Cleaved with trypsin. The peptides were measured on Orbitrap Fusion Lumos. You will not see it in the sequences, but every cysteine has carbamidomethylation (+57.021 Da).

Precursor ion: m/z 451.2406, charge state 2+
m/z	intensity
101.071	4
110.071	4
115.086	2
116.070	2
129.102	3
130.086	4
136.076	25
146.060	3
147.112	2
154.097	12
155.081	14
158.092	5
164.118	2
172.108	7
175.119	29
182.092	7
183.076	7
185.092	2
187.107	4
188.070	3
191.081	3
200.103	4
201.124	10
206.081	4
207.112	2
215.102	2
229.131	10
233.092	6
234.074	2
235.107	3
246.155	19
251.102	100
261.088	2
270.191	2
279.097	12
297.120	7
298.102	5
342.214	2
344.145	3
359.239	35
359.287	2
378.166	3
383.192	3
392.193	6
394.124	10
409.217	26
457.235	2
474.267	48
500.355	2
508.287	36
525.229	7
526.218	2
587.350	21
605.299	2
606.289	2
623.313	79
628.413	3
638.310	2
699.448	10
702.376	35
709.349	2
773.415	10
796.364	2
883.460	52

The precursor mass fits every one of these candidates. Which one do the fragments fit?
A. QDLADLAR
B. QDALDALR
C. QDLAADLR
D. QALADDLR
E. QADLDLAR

Which one? E, QADLDLAR. Matches (b and y ions) = 5 for A, 5 for B, 3 for C, 4 for D and 8 for E.

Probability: 99%
Assigned peaks:
mz,ion
175.119,y1
246.155,y2
359.239,y3
474.267,y4
587.350,y5
702.376,y6
773.415,y7
200.103,b2
158.092,y1-NH3
229.131,y2-NH3
342.214,y3-NH3
457.235,y4-NH3
182.092,b2-H2O
183.076,b2-NH3
297.120,b3-H2O
298.102,b3-NH3
525.229,b5-H2O
526.218,b5-NH3
638.310,b6-H2O
709.349,b7-H2O
101.071,a1
172.108,a2
344.145,internal DLD